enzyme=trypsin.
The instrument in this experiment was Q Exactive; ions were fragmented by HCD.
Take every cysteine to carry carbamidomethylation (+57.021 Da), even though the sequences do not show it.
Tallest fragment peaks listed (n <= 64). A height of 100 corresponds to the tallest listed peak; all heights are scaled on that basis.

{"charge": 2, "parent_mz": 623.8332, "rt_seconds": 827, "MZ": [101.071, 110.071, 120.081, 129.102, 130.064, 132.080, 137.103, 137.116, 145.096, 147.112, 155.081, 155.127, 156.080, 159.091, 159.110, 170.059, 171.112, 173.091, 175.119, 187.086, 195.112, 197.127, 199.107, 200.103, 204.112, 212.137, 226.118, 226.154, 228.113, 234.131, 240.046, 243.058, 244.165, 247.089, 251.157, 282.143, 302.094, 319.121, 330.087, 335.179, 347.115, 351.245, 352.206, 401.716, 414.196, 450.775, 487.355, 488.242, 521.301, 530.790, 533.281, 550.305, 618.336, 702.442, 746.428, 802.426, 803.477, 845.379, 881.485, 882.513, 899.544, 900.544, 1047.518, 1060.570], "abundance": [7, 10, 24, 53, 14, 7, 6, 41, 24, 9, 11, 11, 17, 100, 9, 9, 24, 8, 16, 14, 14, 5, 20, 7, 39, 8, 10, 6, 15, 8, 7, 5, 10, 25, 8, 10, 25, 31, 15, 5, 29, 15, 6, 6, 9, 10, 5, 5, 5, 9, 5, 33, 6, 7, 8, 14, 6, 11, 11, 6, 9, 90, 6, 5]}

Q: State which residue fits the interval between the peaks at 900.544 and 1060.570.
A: The spacing of 160.026 matches cysteine (C) with carbamidomethylation, whose residue mass is 160.031.

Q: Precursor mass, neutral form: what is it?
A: 1245.652 Da = 2 × (m/z − 1.00728).

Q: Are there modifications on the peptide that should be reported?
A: Yes, the peptide bears a heavy SILAC label on K7 and a heavy SILAC label on K10.

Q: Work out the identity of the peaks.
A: y(1)-H2O 137.116, y(1) 155.127, imm(W) 159.091, a(2) 319.121, b(2) 347.115, y(3) 351.245, internal-TNK(+8.01) 352.206, internal-PTTN 414.196, y(8)^2+ 450.775, y(4) 487.355, y(9)^2+ 530.790, internal-PTTNK(+8.01) 550.305, y(6) 702.442, y(8) 900.544, y(9) 1060.570

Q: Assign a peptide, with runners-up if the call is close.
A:
1) WCPTTNK(+8.01)PVK(+8.01) 0.99